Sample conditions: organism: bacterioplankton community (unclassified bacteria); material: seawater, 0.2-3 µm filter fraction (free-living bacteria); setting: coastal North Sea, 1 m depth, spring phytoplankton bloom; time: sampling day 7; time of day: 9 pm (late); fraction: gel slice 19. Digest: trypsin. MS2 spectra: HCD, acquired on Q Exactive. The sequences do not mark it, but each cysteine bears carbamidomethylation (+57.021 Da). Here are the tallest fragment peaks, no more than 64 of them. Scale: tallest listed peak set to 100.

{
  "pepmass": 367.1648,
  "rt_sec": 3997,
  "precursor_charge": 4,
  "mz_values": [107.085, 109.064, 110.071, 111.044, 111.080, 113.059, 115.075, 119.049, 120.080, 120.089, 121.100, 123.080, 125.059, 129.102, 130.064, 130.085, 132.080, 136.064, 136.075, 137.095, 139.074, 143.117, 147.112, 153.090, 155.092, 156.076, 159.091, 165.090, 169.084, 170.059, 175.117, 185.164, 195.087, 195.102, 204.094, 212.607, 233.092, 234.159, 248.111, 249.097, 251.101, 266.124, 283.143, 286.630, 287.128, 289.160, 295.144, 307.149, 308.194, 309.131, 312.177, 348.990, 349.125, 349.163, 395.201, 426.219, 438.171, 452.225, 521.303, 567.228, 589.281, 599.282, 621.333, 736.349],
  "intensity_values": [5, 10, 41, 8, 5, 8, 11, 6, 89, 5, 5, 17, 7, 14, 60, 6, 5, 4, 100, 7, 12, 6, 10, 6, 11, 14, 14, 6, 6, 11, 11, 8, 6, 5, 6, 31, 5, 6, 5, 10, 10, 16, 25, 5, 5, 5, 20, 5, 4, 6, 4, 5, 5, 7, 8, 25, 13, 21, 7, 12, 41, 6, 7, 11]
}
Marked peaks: [(136.075, "imm(Y)"), (120.080, "imm(F)"), (589.281, "y4"), (110.071, "imm(H)"), (426.219, "y3"), (295.144, "y4++"), (266.124, "b2"), (159.091, "imm(W)"), (156.076, "y1"), (567.228, "b4"), (736.349, "y5"), (249.097, "b2-NH3"), (248.111, "b2-H2O"), (286.630, "y4-NH3++"), (312.177, "y2")]
Assignment: HQWDYFYNRH
Confidence in the match: 99%
Mods: none
Formula: C69H84N20O17
Calculated monoisotopic mass: 1464.6323 Da
Precursor mass error: -1.5 ppm
Share of listed intensity explained: 46%
Bonds covered: 7 of 9
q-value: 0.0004
Residues the ladder does not order: H1-Q2, W3-D4